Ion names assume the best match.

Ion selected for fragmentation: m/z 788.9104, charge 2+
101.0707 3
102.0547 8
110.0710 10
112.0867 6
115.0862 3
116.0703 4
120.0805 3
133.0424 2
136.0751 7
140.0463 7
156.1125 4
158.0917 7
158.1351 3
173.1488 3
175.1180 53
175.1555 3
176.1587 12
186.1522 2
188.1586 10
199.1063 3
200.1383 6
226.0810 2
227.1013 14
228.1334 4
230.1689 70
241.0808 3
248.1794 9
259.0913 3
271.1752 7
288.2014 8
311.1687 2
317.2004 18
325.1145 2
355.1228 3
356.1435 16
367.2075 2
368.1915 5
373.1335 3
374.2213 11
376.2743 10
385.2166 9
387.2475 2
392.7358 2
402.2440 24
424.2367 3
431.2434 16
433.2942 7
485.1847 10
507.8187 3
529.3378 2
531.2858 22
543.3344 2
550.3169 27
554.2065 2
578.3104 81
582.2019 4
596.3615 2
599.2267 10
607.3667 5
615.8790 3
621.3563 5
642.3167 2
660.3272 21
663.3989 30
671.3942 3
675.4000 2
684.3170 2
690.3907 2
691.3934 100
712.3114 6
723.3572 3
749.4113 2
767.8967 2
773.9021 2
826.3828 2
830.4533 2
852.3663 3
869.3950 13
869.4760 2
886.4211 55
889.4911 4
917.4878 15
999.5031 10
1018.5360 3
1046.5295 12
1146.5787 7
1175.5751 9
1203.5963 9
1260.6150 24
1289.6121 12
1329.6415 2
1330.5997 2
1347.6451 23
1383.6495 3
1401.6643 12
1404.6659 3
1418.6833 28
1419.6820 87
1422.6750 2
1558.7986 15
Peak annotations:
y1 +R 175.1180
y2 +L 288.2014
y3 +N 402.2440
y4 +E 531.2858
y5 +E 660.3272
y7 +PE 886.4211
y8 +I 999.5031
y9 +F 1146.5787
y10 +G 1203.5963
y11 +G 1260.6150
b1 +(tmt)-S 317.2004
b2 +G 374.2213
b3 +G 431.2434
b4 +F 578.3104
b5 +I 691.3934
b7 +PE 917.4878
b8 +E 1046.5295
b9 +E 1175.5751
b10 +N 1289.6121
y1-NH3 158.0917
y2-NH3 271.1752
y3-NH3 385.2166
y5-H2O 642.3167
y7-NH3 869.3950
a4 550.3169
a5 663.3989
a7 889.4911
a8 1018.5360
int(PE-CO) 199.1063
int(NL-CO) 200.1383
int(PE) 227.1013
int(NL) 228.1334
int(EE-H2O) 241.0808
int(EE) 259.0913
int(EEN-H2O) 355.1228
int(PEE) 356.1435
int(EEN) 373.1335
int(PEEE) 485.1847
int(PEEEN) 599.2267
int(PEEENL) 712.3114
imm E 102.0547
imm R-NH3 112.0867
imm F 120.0805
intact tag 230.1689
Likeliest peptide: (tmt)-SGGFIPEEENLR
Conf.: confident
Mods: a TMT 6/10/11-plex tag on the N-terminus; Chemical formula: C66[13C]4H110N17[15N]O23; Bonds covered: 10 of 11; Protein match: Aspartyl/asparaginy/proline hydroxylase domain-containing protein (NEMVEDRAFT_v1g173452, A7SR93); Taxon: Nematostella vectensis; Precursor neutral mass: 1575.806 Da; Stretches of unproven order: P6-E7

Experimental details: Sample organism: Nematostella vectensis. Mesoglea decellularized with N-lauryl-sarcosinate and water washes; proteins solubilized in 1 M DTT at 90 °C, TCA precipitated, SP3 trypsin digestion, TMT10plex labelling pooled as TMT9plex, offline high pH RP fractionation, LC-MS/MS on Q Exactive. Sample conditions: material: decellularized mesoglea (extracellular matrix). For digestion, trypsin was used. Tandem mass spectra were obtained on Q Exactive.